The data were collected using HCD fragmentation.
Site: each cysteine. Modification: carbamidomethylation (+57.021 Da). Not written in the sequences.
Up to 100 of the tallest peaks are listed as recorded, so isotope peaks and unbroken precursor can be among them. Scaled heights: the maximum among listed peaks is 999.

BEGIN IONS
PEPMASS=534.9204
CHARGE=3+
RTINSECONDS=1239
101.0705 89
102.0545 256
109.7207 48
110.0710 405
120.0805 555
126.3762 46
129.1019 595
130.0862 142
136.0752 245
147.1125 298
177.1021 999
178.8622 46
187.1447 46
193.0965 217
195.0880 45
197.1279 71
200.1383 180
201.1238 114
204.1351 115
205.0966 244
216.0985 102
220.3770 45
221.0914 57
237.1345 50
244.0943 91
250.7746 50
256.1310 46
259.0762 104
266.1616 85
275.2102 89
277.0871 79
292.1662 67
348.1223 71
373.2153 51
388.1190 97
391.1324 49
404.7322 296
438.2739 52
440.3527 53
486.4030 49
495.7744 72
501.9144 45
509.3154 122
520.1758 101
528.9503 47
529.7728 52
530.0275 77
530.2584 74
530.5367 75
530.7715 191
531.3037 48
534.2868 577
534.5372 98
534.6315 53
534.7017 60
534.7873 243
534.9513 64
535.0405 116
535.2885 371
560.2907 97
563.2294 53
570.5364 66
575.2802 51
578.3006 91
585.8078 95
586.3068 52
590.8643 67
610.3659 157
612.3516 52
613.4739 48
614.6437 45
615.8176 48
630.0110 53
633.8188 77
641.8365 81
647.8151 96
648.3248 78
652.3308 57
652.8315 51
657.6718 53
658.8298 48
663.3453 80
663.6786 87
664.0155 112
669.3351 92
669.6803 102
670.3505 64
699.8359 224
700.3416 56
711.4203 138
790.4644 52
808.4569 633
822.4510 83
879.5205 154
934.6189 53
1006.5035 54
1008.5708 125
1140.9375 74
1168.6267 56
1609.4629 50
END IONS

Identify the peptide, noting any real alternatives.
GFNEM[+15.9949]EAPTTAYKK
Posterior probability: 99%
Not ruled out: none

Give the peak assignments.
147.1125 (y1), 275.2102 (y2), 438.2739 (y3), 509.3154 (y4), 610.3659 (y5), 711.4203 (y6), 808.4569 (y7), 404.7322 (y7++), 578.3006 (y10++), 699.8359 (y12++), 205.0966 (b2), 129.1019 (y1-H2O), 130.0862 (y1-NH3), 790.4644 (y7-H2O), 495.7744 (y9-H2O++), 633.8188 (y11-H2O++), 177.1021 (a2), 348.1223 (int. M[+15.9949]EA), 391.1324 (int. NEM[+15.9949]), 520.1758 (int. NEM[+15.9949]E), 102.0545 (imm E), 120.0805 (imm F), 136.0752 (imm Y), 700.3416 (y12++ isotope)

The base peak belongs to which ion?
The identity of the m/z 177.1021 peak is a2: the first 2 residues (GF), charge 1+, minus CO.

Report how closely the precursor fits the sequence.
The deviation from the calculated m/z of 534.9205 is -0.1 ppm.

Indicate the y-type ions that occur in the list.
y1, y2, y3, y4, y5, y6, y7, y10 and y12.

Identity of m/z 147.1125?
You are looking at y1 at m/z 147.1125, which corresponds to the last residue (K), charge 1+.